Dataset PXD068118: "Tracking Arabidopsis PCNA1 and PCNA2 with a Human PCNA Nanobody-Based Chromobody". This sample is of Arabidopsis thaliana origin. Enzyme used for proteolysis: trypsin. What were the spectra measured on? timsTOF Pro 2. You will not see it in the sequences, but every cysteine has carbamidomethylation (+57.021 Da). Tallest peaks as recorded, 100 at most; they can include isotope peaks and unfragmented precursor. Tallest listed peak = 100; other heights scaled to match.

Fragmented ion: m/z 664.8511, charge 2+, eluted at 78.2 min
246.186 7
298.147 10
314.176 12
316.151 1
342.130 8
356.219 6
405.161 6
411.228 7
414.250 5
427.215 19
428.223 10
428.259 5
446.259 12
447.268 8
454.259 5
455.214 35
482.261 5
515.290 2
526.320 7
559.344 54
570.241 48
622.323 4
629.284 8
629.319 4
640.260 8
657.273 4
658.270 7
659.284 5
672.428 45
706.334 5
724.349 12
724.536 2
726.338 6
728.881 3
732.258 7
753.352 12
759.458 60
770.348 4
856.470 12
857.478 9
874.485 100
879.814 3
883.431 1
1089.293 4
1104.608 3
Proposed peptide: none found
Neutral mass: 1327.688 Da